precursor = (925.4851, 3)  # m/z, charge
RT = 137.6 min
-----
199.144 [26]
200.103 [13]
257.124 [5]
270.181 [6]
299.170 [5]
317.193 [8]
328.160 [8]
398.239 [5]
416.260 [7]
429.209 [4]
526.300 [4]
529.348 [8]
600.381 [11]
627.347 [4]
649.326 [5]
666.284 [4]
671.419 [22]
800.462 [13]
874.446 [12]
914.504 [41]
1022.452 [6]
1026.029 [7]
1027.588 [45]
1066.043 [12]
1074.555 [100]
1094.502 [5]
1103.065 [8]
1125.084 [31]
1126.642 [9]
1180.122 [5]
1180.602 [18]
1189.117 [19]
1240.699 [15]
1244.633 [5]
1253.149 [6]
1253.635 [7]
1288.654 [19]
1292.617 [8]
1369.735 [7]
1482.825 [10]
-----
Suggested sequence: VVAQQTPGFVGADLENVLNEAALVAAR with a sodium ion in place of a proton (+21.982 Da) (unlocalised)
Conf.: high, 90%
Protein match: ATP-dependent zinc metalloprotease FtsH (ftsH, A0AAX1K1F0)
Position in protein: 382-408
Species: Streptococcus mutans
Precursor neutral mass: 2773.433 Da
Fragment matches: y3 317.193, y4 416.260, y5 529.348, y6 600.381, y7 671.419, y8 800.462, y9 914.504, y10 1027.588, y12 1240.699, y13 1369.735, y14 1482.825, y17(2+) 874.446, y20(2+) 1026.029, y21(2+) 1074.555, y22(2+) 1125.084, y23(2+) 1189.117, y25(2+) 1288.654, b2 199.144, b3 270.181, b4 398.239, b5 526.300, b6 627.347, b13 1292.617, y21-NH3(2+) 1066.043, y23-NH3(2+) 1180.602, y24-NH3(2+) 1244.633, internal-AQ 200.103, internal-QQ 257.124, internal-VAQ 299.170, internal-AQQ 328.160, internal-AQQT 429.209

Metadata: Species: Streptococcus mutans serotype C. Digestion protease: trypsin. Note that the instrument was Q Exactive HF.